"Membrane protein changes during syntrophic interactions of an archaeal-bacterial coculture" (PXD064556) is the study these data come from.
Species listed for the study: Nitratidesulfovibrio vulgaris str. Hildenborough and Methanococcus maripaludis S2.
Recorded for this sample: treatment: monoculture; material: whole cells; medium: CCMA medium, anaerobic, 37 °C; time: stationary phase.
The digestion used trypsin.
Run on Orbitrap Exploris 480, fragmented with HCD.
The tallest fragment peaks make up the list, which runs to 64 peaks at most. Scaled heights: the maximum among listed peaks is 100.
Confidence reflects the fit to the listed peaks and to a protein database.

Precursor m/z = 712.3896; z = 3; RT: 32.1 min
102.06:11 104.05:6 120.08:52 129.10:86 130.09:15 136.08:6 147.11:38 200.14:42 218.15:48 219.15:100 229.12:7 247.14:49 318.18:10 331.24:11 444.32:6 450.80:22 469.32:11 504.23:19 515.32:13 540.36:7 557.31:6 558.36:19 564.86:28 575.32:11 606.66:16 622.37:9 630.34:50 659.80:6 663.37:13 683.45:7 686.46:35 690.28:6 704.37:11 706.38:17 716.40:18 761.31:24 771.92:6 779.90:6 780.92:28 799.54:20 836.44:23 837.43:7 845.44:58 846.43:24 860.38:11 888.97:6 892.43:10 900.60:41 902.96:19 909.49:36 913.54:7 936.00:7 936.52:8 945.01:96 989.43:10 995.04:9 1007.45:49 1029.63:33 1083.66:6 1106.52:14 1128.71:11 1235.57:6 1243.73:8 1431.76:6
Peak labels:
- y1 +K, 147.11
- y2 +A, 218.15
- y3 +I, 331.24
- y4 +L, 444.32
- y5 +N, 558.36
- y6 +K, 686.46
- y7 +L, 799.54
- y8 +T, 900.60
- y8^2, 450.80
- y9 +E, 1029.63
- y9^2, 515.32
- y10 +V, 1128.71
- y10^2, 564.86
- y11 +D, 1243.73
- y11^2, 622.37
- y13^2 +GM, 716.40
- y14^2 +E, 780.92
- y15^2 +E, 845.44
- y16^2 +K, 909.49
- y16^3, 606.66
- y17^2 +A, 945.01
- y17^3, 630.34
- y18^3 +V, 663.37
- b2 +FV, 247.14
- b3 +A, 318.18
- b5 +KE, 575.32
- b6 +E, 704.37
- b8 +GM, 892.43
- b9 +D, 1007.45
- b9^2, 504.23
- b10 +V, 1106.52
- b11 +E, 1235.57
- b15^2, 846.43
- b16^2 +L, 902.96
- b18^2 +IA, 995.04
- y1-18, 129.10
- y1-17, 130.09
- y2-18, 200.14
- y14-18^2, 771.92
- y15-18^2, 836.44
- y17-18^2, 936.00
- b5-18, 557.31
- b9-18, 989.43
- b12-18^2, 659.80
- a2, 219.15
- p-18^3, 706.38
- VE internal, 229.12
- LKNL internal, 469.32
- E immonium, 102.06
- M immonium, 104.05
- F immonium, 120.08
Ranking:
1. FVAKEEGMDVETLKNLIAK (secure)
Calculated monoisotopic mass: 2134.1344 Da
Intensity explained: 92%
Bonds covered: 17 of 18
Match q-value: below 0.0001
Taxon: Methanococcus maripaludis
Residues the ladder does not order: G7-M8